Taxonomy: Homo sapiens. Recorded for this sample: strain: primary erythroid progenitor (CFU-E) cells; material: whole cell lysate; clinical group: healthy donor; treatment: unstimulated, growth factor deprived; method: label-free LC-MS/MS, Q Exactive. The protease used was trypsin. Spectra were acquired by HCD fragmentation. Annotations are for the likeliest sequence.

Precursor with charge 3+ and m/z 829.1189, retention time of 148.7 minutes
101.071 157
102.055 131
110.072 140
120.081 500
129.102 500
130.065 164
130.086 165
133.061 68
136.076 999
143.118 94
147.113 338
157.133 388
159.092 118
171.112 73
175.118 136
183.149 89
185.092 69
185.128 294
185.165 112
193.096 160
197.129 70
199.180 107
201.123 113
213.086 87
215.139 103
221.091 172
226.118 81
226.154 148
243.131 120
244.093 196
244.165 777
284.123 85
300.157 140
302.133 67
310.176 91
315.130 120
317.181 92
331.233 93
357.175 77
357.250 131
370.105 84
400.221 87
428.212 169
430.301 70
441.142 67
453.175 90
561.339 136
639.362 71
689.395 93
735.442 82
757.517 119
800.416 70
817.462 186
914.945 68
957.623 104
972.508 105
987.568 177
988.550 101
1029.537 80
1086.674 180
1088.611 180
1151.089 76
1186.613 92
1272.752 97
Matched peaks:
mz,ion
101.07,imm. Q
102.06,imm. E
120.08,imm. F
129.10,y1-H2O
130.09,y1-NH3
147.11,y1
157.13,a2
185.13,b2
226.15,y2-H2O
244.17,y2
300.16,b3
315.13,int ADQ
357.18,int DQL
357.25,y3
400.22,a4
428.21,b4
561.34,y5
689.40,y6
800.42,y7-NH3
817.46,y7
987.57,y9
1088.61,y10
Putative IDs:
  IADQLEELNKELTGIQQGFLPK as its M+1 isotope, probable, 90%
Mods: none
Elemental formula: C111H182N28O36
Calculated monoisotopic mass: 2483.3272 Da
Taxon: Homo sapiens
Observed mass: 2484.335 Da (M+1 peak)
Residues whose order the peaks leave open: I1-A2, L5-L12, G14-I15, G18-F19